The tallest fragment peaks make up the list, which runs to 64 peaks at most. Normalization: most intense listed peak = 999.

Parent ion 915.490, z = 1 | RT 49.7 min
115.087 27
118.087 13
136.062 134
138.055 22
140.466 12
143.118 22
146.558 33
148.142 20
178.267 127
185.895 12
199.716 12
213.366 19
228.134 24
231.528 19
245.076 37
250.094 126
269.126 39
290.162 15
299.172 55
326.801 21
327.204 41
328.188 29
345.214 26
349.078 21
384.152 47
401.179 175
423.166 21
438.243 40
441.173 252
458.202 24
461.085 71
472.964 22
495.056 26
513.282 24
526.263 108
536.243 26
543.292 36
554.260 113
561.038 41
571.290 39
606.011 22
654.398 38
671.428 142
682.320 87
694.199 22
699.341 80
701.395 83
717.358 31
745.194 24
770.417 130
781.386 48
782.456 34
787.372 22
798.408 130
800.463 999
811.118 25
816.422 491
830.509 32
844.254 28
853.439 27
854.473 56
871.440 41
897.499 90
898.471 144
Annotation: 118.09 is y1 +V, 345.21 is y3 +QV, 671.43 is y6 +RGI, 800.46 is y7 +E, 245.08 is b2 +DE, 401.18 is b3 +R, 458.20 is b4 +G, 571.29 is b5 +I, 699.34 is b6 +Q, 798.41 is b7 +V, 327.20 is y3-H2O, 654.40 is y6-NH3, 782.46 is y7-H2O, 441.17 is b4-NH3, 554.26 is b5-NH3, 682.32 is b6-NH3, 781.39 is b7-NH3, 543.29 is a5, 770.42 is a7, 898.47 is precursor-NH3, 228.13 is int. QV, 299.17 is int. GIQ
Ranking:
1) DERGIQVV: 99%
Monoisotopic mass: 914.4821 Da | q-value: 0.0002 | Source protein: Replication factor C subunit 4 (RFC4, P35249) | Residues: 112-119 | Taxon: Homo sapiens

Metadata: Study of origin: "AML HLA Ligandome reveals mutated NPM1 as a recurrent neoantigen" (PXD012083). Sample source (organism): Homo sapiens. Recorded for this sample: clinical group: acute myeloid leukemia; extract: HLA-bound peptides (immunoprecipitation). Undigested sample; no protease applied. Fragmentation method: HCD.